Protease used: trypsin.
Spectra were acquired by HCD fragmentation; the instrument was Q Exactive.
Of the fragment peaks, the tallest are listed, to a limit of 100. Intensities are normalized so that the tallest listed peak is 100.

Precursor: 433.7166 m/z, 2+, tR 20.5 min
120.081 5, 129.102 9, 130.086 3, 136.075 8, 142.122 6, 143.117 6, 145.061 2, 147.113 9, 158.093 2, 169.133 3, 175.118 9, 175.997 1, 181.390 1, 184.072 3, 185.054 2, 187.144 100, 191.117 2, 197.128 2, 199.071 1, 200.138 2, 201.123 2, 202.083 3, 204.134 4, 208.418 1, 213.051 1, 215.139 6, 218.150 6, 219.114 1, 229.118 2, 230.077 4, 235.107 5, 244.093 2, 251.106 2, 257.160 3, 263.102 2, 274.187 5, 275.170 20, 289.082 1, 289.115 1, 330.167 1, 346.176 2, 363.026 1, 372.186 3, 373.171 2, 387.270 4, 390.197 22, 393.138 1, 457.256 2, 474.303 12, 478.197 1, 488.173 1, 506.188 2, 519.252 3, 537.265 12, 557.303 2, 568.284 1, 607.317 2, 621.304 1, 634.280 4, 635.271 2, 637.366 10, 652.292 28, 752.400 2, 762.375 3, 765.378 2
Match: TIDFN(deam)GAK
Confidence: near certain
Elemental formula: C38H59N9O14 | Monoisotopic mass: 865.4181 Da | Error: +0.6 ppm | Explained intensity: 68% | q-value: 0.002 | Observed mass: 865.419 Da | Order not fixed by the main ion series: none
Ion assignments:
immonium F	120.081
y(1)-H2O	129.102
y(1)-NH3	130.086
y(1)	147.113
a(2)	187.144
b(2)-H2O	197.128
y(2)-H2O	200.138
y(2)-NH3	201.123
b(2)	215.139
y(2)	218.150
internal-ID	229.118
internal-DF-CO	235.107
internal-N(deam)GA	244.093
y(3)-H2O	257.160
internal-DF	263.102
y(3)	275.170
b(3)	330.167
y(4)-H2O	372.186
y(4)-NH3	373.171
y(4)	390.197
y(5)	537.265
y(6)-H2O	634.280
y(6)-NH3	635.271
y(6)	652.292
y(7)	765.378